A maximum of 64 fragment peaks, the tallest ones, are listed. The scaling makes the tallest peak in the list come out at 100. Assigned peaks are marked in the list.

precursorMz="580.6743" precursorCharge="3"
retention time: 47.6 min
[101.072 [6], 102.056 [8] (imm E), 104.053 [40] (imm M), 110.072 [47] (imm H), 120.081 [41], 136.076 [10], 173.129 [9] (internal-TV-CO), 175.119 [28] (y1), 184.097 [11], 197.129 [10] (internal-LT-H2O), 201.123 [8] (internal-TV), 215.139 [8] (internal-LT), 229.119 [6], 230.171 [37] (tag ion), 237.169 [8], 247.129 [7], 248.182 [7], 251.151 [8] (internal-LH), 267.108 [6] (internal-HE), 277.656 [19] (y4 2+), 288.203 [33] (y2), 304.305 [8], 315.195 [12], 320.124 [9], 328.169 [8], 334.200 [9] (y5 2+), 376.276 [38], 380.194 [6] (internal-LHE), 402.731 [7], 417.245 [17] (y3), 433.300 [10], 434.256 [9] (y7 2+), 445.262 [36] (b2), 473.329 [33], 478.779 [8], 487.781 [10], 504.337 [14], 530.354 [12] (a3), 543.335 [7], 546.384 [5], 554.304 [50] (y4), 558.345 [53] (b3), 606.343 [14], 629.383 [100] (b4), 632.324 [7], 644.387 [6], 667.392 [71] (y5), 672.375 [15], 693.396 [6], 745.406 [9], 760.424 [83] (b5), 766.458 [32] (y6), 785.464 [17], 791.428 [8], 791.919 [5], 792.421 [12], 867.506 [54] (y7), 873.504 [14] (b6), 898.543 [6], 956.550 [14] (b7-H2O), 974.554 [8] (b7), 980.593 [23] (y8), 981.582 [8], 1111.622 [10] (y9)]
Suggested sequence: [TMT6plex]-TNIAMLTVLHEIR
Match confidence: 99%
Molecular formula: C74[13C]4H135N20[15N]O21S
Calculated monoisotopic mass: 1738.9967 Da
Intensity explained: 69%
Cleavages seen: 11 of 12
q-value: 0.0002
Species: Rattus norvegicus
Residues whose order the peaks leave open: T1-N2

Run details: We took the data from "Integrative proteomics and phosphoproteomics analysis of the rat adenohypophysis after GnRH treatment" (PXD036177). The biological material was derived from Rattus norvegicus. Conditions of this sample: material: adenohypophysis; multiplexed conditions: negative control and GnRH (gonadorelin) treated. Cleavage enzyme: trypsin. How were the spectra acquired? On Q Exactive HF, using HCD.